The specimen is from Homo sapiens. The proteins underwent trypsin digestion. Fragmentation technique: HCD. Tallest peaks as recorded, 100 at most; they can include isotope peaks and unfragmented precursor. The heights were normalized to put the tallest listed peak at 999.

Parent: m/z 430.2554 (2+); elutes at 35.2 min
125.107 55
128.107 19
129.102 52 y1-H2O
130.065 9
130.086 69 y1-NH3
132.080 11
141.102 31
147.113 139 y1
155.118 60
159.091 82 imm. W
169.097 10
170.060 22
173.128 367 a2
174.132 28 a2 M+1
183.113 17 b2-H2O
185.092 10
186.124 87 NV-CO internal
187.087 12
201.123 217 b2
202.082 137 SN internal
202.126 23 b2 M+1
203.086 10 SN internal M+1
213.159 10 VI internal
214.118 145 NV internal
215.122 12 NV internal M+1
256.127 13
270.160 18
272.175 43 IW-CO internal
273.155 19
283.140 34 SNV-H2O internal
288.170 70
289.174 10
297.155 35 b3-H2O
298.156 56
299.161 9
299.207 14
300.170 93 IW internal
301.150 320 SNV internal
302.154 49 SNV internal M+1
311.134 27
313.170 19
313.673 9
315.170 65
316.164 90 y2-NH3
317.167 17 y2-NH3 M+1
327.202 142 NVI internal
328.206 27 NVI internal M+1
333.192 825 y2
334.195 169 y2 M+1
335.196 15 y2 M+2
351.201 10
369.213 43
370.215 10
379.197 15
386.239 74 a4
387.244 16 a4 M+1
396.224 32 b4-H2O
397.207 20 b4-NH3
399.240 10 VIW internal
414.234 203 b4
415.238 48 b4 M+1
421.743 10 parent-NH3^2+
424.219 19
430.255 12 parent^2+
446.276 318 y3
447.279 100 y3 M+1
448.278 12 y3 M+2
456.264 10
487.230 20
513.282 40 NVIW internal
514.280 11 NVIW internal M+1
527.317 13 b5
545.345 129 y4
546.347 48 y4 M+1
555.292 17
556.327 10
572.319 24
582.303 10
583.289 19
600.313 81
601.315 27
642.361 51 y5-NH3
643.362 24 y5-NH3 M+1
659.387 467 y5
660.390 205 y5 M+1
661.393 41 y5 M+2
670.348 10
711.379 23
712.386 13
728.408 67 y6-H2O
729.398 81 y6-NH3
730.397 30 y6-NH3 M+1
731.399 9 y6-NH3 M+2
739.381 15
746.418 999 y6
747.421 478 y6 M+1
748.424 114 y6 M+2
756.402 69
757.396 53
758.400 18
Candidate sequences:
  LSNVIWK (confidence 99%)
PTMs: none; Calculated mass: 858.4963 Da; Explained intensity: 86%; Protein: Calpain-13 (CAPN13, Q6MZZ7); Species: Homo sapiens; Precursor neutral mass: 858.496 Da; Order not shown by the fragments: none